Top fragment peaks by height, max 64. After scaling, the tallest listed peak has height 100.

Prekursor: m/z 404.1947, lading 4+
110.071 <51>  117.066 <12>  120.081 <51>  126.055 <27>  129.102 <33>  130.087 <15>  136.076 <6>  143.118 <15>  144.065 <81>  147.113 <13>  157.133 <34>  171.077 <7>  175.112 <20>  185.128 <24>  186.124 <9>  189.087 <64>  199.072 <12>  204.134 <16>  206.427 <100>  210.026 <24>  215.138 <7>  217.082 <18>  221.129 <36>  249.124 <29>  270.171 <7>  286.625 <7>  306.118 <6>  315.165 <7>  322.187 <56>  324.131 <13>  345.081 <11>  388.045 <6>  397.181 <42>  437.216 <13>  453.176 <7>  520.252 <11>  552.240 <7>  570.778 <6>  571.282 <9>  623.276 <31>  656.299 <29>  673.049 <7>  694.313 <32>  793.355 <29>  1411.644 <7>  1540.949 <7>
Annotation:
a2	189.087
Imm-H	110.071
Imm-F	120.081
y7++	397.181
y1-H2O	129.102
y7	793.355
y6	656.299
b2	217.082
y2	204.134
y1-NH3	130.087
y1	147.113
internal HGE	324.131
b2-H2O	199.072
y9++	520.252
y2-H2O	186.124
y10++ 13C	571.282
y3-H2O	315.165
internal HGE-H2O	306.118
y10++	570.778
Possible sequences:
  DTSGLTFVHGEHEGK (confidence 99%)
PTMs: none | Formula: C69H104N20O25 | Calculated monoisotopic mass: 1612.7481 Da | Error: +1.0 ppm | Intensity explained: 41% | Cleavages seen: 7 of 14 | Protein match: ASCH domain-containing protein (PF1155, Q8U1Q0) | Position in protein: 92-106 | Residues whose order the peaks leave open: D1-T2, S3-L5, F7-V8, G10-E13

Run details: The sample is from Pyrococcus furiosus. Sample conditions: strain: HisOnly; material: His-tag affinity eluate from cell lysate; genotype: plasmid expressing 6xHis-tag only; treatment: pulldown bait: His-tag only (control); time: 12 hours growth; medium: half-strength SME with yeast extract, peptone, pyruvate; setting: 95 °C, anaerobic. Protein digestion was performed with trypsin. Note that the instrument was Q Exactive HF.